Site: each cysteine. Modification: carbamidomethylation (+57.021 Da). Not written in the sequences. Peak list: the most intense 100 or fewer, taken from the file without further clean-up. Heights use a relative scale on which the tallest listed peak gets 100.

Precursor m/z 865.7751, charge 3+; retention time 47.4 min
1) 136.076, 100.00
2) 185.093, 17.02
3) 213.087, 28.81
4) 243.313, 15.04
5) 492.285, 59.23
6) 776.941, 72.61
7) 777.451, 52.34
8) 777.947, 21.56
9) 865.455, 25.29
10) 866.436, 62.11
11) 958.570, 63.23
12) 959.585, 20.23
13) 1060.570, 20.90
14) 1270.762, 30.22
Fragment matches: 492.285 is y4+, 958.570 is y9+, 1270.762 is y12+, 776.941 is y15++, 213.087 is b2+, 185.093 is a2+, 136.076 is imm. Y
Leading candidate: DPYTGSSAYTPGQPSKPVAAKPTFK, probability 60%
Measured neutral mass: 2594.303 Da

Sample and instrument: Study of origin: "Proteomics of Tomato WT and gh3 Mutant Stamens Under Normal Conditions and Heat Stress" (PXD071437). The analysed material came from Solanum lycopersicum. Experimental condition: strain: Micro-Tom; material: stamens from 10 mm floral buds. The protease used was trypsin. Tandem mass spectra were obtained on Q Exactive.